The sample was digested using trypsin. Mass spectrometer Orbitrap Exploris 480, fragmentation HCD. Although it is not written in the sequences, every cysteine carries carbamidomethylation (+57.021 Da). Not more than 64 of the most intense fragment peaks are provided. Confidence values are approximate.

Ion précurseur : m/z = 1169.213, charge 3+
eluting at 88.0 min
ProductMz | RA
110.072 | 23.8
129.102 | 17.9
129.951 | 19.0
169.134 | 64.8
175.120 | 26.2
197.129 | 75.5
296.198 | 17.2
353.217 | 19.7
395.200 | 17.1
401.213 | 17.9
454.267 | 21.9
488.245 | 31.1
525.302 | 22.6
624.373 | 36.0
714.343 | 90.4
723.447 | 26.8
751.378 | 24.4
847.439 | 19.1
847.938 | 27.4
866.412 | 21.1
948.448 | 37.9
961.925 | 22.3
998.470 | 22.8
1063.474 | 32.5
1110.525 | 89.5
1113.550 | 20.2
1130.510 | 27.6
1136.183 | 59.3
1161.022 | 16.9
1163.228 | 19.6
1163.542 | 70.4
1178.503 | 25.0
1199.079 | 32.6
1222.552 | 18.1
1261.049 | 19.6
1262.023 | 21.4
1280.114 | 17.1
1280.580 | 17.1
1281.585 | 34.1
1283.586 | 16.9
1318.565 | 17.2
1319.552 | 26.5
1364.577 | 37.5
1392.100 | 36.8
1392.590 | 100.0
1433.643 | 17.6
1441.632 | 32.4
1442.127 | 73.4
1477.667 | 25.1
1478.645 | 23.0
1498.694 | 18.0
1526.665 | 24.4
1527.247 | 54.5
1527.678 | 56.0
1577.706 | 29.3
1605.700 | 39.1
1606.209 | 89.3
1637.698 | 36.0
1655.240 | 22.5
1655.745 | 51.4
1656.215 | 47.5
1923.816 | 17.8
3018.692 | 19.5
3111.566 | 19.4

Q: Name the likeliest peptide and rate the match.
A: VPVGTGLVFDEQLNDFHCLWDDSFPESPER (confident)

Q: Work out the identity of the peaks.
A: Imm-H 110.072; a2 169.134; y1 175.120; b2 197.129; b3 296.198; b4 353.217; y3 401.213; b5 454.267; y4 488.245; int PVGTGL 525.302; b7 624.373; y6 714.343; b8 723.447; y8 948.448; y9 1063.474; y29^3 1136.183; parent-NH3^3 1163.542; y10 1178.503; y20^2 1261.049; y21^2 1318.565; y11 1364.577; y22^2 1392.100; y22^2 13C 1392.590; y23^2 1441.632; y23^2 13C 1442.127; y12 1477.667; y25^2 1526.665; y27^2 1605.700; y27^2 13C 1606.209; y13 1637.698; y28^2 1655.240; y28^2 13C 1655.745